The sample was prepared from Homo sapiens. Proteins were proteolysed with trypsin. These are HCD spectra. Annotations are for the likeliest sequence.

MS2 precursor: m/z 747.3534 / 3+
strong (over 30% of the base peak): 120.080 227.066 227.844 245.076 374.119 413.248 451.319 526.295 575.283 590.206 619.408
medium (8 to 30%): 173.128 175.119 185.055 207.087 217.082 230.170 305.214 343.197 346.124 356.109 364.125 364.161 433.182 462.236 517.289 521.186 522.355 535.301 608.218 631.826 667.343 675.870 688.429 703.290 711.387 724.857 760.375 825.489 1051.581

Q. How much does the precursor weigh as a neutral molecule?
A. 2239.038 Da, which is the difference m/z − 1.00728 multiplied by 3.

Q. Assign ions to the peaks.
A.
y1 451.319
y2 522.355
y3 619.408
y5²⁺ 462.236
y7²⁺ 575.283
y8²⁺ 631.826
y9²⁺ 667.343
y10²⁺ 724.857
y11²⁺ 760.375
b2 245.076
b3 374.119
b4 521.186
b5 608.218
y4-H3PO4 688.429
y5-H3PO4 825.489
y5-H3PO4²⁺ 413.248
y7-H3PO4 1051.581
y7-H3PO4²⁺ 526.295
y10-H3PO4²⁺ 675.870
y11-H3PO4²⁺ 711.387
b2-H2O 227.066
b3-H2O 356.109
b5-H2O 590.206
b6-H2O 703.290
a2 217.082
a3 346.124
internal PEH 364.161
imm F 120.080
whole tag 305.214

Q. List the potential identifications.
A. [Acetyl]-SDEFSLADALPEHS[Phospho]PAK[TMTpro]
Estimated confidence: 99%

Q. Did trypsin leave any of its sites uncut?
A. It has none.